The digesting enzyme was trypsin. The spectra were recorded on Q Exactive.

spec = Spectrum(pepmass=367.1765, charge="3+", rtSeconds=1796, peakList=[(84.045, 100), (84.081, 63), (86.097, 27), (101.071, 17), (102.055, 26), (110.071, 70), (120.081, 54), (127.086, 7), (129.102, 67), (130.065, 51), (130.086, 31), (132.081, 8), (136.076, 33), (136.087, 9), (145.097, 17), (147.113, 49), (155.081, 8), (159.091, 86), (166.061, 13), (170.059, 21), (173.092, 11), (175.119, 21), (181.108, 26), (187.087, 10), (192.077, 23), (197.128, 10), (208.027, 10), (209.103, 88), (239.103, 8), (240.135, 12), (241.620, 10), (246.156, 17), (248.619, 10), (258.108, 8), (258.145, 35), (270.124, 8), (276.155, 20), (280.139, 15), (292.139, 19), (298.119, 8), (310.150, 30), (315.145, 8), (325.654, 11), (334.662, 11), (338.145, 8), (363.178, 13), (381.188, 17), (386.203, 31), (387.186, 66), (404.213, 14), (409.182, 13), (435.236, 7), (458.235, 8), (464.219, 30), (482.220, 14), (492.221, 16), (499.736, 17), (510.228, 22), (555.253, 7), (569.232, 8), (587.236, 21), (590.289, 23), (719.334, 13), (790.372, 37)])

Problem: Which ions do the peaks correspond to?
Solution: 84.045 -> immonium E-H2O; 84.081 -> immonium K-NH3; 101.071 -> immonium Q; 102.055 -> immonium E; 110.071 -> immonium H; 129.102 -> y1-H2O; 130.086 -> y1-NH3; 145.097 -> a2; 147.113 -> y1; 155.081 -> b2-H2O; 159.091 -> immonium W; 173.092 -> b2; 181.108 -> internal-AH-CO; 209.103 -> internal-AH; 258.108 -> internal-QE; 258.145 -> y2-H2O; 276.155 -> y2; 280.139 -> internal-AHA; 292.139 -> b3-H2O; 310.150 -> b3; 315.145 -> internal-WQ; 338.145 -> internal-HAE; 363.178 -> b4-H2O; 381.188 -> b4; 386.203 -> y3-H2O; 387.186 -> y3-NH3; 404.213 -> y3; 409.182 -> internal-AHAE; 464.219 -> y7²⁺; 492.221 -> b5-H2O; 499.736 -> y8²⁺; 510.228 -> b5; 590.289 -> y4; 719.334 -> y5; 790.372 -> y6

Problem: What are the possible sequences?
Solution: TAHAEWQEK
Confidence in the match: 99%
Lower-ranked matches: -

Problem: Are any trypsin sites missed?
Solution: No, none.